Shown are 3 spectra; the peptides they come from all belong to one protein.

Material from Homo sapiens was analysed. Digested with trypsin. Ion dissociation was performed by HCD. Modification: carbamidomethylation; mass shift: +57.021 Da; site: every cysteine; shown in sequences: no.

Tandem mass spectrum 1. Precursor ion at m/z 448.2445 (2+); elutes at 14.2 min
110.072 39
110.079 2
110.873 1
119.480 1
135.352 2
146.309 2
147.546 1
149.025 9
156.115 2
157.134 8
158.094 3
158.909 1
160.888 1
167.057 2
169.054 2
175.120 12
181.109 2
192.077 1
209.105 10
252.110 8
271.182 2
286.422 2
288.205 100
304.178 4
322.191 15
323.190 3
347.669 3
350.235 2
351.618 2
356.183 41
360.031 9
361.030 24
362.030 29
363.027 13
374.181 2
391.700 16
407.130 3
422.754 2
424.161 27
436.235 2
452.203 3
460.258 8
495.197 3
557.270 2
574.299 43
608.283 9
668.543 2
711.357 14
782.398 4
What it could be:
* LAHNGDLR - 99%
Annotated peaks:
mz,ion
175.120,y1
288.205,y2
460.258,y4
574.299,y5
711.357,y6
356.183,y6^2
782.398,y7
391.700,y7^2
322.191,b3
436.235,b4
608.283,b6
158.094,y1-NH3
271.182,y2-NH3
557.270,y5-NH3
347.669,y6-NH3^2
304.178,b3-H2O
157.134,a2
181.109,internal-AH-CO
209.105,internal-AH
252.110,internal-HN
424.161,internal-HNGD
110.072,imm H

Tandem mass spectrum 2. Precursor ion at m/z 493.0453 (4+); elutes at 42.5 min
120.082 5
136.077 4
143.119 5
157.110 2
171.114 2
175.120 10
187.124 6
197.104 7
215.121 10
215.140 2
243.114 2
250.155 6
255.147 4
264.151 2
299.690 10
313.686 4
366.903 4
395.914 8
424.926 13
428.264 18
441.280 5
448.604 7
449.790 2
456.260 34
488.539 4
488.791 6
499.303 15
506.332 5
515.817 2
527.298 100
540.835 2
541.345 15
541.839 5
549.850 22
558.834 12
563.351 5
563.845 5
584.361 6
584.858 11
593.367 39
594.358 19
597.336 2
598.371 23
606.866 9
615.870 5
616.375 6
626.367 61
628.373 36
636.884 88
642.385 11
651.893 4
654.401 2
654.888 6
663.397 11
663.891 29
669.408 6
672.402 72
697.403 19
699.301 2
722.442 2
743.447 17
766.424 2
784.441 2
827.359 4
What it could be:
* GRIEAVASSSLQGLRRLR - 99%
Annotated peaks:
mz,ion
175.120,y1
449.790,y7^2
506.332,y8^2
549.850,y9^2
366.903,y9^3
593.367,y10^2
395.914,y10^3
636.884,y11^2
424.926,y11^3
672.402,y12^2
448.604,y12^3
456.260,b4
527.298,b5
264.151,b5^2
626.367,b6
313.686,b6^2
697.403,b7
784.441,b8
157.110,y1-H2O
441.280,y7-NH3^2
584.361,y10-H2O^2
584.858,y10-NH3^2
628.373,y11-NH3^2
663.397,y12-H2O^2
663.891,y12-NH3^2
197.104,b2-NH3
255.147,b5-H2O^2
766.424,b8-H2O
428.264,a4
499.303,a5
598.371,a6
669.408,a7
488.539,prec-H2O^4
488.791,prec-NH3^4
143.119,internal-AV-CO
171.114,internal-AV

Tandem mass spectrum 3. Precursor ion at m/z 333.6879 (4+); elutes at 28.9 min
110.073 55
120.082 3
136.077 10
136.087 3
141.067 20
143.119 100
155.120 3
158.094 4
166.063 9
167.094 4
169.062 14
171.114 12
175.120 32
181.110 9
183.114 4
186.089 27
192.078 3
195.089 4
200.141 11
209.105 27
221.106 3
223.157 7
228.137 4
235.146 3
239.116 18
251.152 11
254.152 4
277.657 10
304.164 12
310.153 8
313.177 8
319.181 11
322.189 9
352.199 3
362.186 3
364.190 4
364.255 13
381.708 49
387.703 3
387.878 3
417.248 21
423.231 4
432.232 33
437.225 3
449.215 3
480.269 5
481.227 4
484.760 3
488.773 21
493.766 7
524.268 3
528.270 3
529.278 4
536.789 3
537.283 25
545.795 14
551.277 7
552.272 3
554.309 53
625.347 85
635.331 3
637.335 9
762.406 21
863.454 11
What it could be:
* GLANLTHAHLER - 99%
Annotated peaks:
mz,ion
175.120,y1
304.164,y2
417.248,y3
554.309,y4
277.657,y4^2
625.347,y5
313.177,y5^2
762.406,y6
381.708,y6^2
863.454,y7
432.232,y7^2
488.773,y8^2
545.795,y9^2
387.878,y10^3
171.114,b2
158.094,y1-NH3
537.283,y4-NH3
536.789,y9-H2O^2
143.119,a2
181.110,internal-HA-CO
186.089,internal-AN
200.141,internal-NL-CO
209.105,internal-HA
221.106,internal-TH-H2O
223.157,internal-HL-CO
228.137,internal-NL
239.116,internal-TH
251.152,internal-HL
310.153,internal-THA
322.189,internal-AHL
352.199,internal-LTH
110.073,imm H

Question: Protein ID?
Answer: Nyctalopin (NYX, Q9GZU5).

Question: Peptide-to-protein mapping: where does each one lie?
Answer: LAHNGDLR (112-119), GLANLTHAHLER (175-186), GRIEAVASSSLQGLRRLR (187-204).

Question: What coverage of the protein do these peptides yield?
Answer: They cover 8% of the protein, 38 of its 476 residues.